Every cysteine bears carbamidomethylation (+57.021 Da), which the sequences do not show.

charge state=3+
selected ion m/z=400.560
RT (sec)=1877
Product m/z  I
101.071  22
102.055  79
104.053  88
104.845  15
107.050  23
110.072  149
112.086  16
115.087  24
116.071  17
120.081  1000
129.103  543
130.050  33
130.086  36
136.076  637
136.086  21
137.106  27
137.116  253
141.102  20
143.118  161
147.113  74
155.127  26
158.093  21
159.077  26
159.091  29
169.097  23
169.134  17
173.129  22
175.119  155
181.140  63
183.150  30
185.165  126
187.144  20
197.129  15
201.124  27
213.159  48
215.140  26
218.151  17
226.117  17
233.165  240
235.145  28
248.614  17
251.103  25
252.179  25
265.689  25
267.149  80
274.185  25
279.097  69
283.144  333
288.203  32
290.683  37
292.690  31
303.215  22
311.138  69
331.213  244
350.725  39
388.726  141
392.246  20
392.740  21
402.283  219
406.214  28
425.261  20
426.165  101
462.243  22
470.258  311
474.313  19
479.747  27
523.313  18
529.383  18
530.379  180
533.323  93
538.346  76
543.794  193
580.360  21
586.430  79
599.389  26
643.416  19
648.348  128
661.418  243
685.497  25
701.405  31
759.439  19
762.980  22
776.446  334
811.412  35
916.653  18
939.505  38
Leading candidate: IFYDMKVRK (confidence 0.99)
Calculated mass: 1198.6533 Da; Backbone bonds with an ion: 8 of 8; Protein match: Destrin (DSTN, P60981); Position in protein: 14-22; Taxon: Homo sapiens
Ion assignments: 147.113 is y1 | 303.215 is y2 | 402.283 is y3 | 530.379 is y4 | 265.689 is y4^2 | 661.418 is y5 | 331.213 is y5^2 | 776.446 is y6 | 388.726 is y6^2 | 939.505 is y7 | 470.258 is y7^2 | 543.794 is y8^2 | 129.103 is y1-18 | 130.086 is y1-17 | 406.214 is b3-18 | 233.165 is a2 | 251.103 is int(YD-28) | 279.097 is int(YD) | 283.144 is int(FY-28) | 311.138 is int(FY) | 426.165 is int(FYD) | 104.053 is imm M | 112.086 is imm R-17 | 120.081 is imm F | 136.076 is imm Y

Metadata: Biological source: Homo sapiens. Recorded for this sample: material: cell lysate; method: SILAC, Q Exactive; silac pair: MCF-10A vs MCF-7. Digested with trypsin. Spectra were acquired by HCD fragmentation.